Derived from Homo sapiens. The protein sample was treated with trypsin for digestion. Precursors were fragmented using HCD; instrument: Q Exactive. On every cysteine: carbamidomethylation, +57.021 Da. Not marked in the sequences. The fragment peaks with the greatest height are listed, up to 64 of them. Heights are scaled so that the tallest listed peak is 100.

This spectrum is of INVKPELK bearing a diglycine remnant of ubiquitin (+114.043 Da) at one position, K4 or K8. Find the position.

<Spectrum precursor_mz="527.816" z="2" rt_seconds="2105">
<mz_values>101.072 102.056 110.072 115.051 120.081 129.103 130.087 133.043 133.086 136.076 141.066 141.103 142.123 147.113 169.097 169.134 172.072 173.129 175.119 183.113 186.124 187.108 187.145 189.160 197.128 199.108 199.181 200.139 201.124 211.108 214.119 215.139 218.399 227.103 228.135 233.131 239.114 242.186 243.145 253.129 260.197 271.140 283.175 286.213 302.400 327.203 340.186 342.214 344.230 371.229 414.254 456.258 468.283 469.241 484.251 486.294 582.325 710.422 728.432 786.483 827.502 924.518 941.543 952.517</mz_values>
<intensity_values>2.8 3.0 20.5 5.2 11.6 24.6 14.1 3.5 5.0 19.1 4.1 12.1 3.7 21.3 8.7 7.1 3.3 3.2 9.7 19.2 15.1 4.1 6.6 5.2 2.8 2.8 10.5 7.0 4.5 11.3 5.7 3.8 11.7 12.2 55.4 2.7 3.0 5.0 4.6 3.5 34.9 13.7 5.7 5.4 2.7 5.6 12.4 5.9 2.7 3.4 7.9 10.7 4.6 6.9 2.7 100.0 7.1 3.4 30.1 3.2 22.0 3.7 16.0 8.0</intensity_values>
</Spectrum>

The signal assigned to y1 at 147.113, y2 at 260.197 and y4 at 486.294 is compatible with K4 and not with K8. The modification resides on K4; written in full, INVK[GG]PELK.

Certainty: 0.99
Annotated peaks:
- y1, 147.113
- y2, 260.197
- y4, 486.294
- y5, 728.432
- y6, 827.502
- y6²⁺, 414.254
- y7, 941.543
- b2, 228.135
- b3, 327.203
- y1-H2O, 129.103
- y1-NH3, 130.087
- y2-H2O, 242.186
- y3-H2O, 371.229
- y4-H2O, 468.283
- y5-H2O, 710.422
- y7-NH3, 924.518
- b2-NH3, 211.108
- a2, 200.139
- int. NV-CO, 186.124
- int. PE-CO, 199.108
- int. NV, 214.119
- int. PE, 227.103
- int. PEL, 340.186
- int. VK[GG], 342.214
- int. NVK[GG], 456.258
- int. K[GG]PE, 469.241
- int. K[GG]PEL, 582.325
- immonium E, 102.056